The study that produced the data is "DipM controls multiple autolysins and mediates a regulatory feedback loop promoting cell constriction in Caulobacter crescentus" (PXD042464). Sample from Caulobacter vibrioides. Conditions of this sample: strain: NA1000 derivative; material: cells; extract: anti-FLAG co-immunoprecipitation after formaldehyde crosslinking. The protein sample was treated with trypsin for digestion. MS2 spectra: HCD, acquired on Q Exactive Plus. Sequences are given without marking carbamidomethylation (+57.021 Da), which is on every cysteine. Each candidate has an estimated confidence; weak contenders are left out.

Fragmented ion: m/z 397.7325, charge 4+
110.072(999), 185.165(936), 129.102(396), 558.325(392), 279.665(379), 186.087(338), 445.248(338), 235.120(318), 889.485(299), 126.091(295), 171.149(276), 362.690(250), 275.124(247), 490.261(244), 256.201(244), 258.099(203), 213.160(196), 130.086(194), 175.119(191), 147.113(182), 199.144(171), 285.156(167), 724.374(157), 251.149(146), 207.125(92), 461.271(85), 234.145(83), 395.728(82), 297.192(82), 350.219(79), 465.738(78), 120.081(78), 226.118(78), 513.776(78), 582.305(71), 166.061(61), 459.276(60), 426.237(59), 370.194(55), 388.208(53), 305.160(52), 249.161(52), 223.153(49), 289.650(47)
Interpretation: LVVLHHPPHPGAVSK (confidence 99%)
PTMs: none; Monoisotopic mass: 1586.9045 Da; Bond coverage: 9 of 14; Observed mass: 1586.901 Da; Order taken from the database: L1-V2, P7-H9, G11-V13
Peak labels:
  147.113 y1
  234.145 y2
  461.271 y5
  558.325 y6
  279.665 y6++
  889.485 y9
  445.248 y9++
  513.776 y10++
  582.305 y11++
  426.237 y12+++
  213.160 b2
  350.219 b6++
  129.102 y1-H2O
  130.086 y1-NH3
  388.208 y8-NH3++
  185.165 a2
  171.149 int. VV-CO
  199.144 int. VV
  207.125 int. HP-CO
  223.153 int. LH-CO
  226.118 int. PGA
  235.120 int. HP
  251.149 int. LH
  275.124 int. HH
  110.072 immonium H